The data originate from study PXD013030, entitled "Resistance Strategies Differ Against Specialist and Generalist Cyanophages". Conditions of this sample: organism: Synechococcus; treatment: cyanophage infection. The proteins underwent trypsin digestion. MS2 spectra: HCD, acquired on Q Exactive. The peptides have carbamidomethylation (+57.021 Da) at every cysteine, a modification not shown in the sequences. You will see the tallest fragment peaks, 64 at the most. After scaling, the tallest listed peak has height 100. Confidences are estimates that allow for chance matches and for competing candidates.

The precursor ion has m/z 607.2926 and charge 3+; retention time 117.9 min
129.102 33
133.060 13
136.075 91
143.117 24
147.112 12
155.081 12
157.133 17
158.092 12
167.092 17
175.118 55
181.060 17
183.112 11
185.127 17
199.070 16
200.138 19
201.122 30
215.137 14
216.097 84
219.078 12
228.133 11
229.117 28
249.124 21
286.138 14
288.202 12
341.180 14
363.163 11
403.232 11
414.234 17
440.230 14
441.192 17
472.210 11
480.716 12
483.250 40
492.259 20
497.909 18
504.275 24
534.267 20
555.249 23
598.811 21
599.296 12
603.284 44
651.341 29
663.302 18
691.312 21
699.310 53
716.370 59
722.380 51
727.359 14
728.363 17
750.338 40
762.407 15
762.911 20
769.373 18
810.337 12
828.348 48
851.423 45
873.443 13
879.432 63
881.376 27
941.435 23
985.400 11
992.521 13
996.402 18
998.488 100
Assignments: 175.118: y_1; 440.230: y_3; 699.310: y_6; 828.348: y_7; 941.435: y_8; 603.284: b_5; 716.370: b_6; 879.432: b_7; 992.521: b_8; 158.092: y_1-NH3; 810.337: y_7-H2O; 136.075: Y immonium
Ranking:
1) RYPADLYLEGSDQHR, high, 99%
Mods: none | Precursor mass error: -4.9 ppm | Matched intensity: 29% | Backbone bonds with an ion: 7 of 14 | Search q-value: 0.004 | Observed mass: 1818.856 Da | Termini: one end was not made by the enzyme | Order not shown by the fragments: R1-D5, G10-D12, Q13-H14